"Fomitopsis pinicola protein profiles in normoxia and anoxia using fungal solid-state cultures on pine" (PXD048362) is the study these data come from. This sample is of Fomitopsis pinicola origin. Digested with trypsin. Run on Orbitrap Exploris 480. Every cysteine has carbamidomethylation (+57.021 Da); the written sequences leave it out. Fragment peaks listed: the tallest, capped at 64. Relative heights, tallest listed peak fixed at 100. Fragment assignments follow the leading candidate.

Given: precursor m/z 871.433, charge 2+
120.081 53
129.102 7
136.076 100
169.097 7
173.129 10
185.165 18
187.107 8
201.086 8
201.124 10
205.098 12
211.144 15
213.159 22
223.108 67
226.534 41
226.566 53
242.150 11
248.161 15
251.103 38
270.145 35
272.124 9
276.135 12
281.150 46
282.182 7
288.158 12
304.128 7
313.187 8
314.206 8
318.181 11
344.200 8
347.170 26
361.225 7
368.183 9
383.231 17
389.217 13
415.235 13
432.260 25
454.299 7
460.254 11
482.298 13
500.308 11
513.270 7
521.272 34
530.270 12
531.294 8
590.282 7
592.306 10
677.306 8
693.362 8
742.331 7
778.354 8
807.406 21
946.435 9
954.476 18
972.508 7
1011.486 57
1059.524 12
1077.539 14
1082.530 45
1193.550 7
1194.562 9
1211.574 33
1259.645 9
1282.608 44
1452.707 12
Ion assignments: 120.081 F immonium | 129.102 y(1)-H2O | 242.150 internal GLA | 248.161 y(2) | 272.124 internal AEA | 276.135 internal AFG | 318.181 internal FGL | 347.170 b(4) | 389.217 internal AFGL | 432.260 a(5) | 460.254 b(5) | 521.272 y(4) | 531.294 b(6) | 592.306 y(5) | 693.362 y(6) | 807.406 y(7) | 954.476 y(8) | 1011.486 y(9) | 1082.530 y(10) | 1193.550 y(11)-H2O | 1194.562 y(11)-NH3 | 1211.574 y(11) | 1282.608 y(12) | 1452.707 y(14)
Assignment: AAFGLAEAGFNTACITK
Probability: 99%
Other possibilities: n/a
Modified residues: only the fixed ones | Molecular formula: C77H120N20O24S | Share of listed intensity explained: 41% | Backbone bonds with an ion: 12 of 16 | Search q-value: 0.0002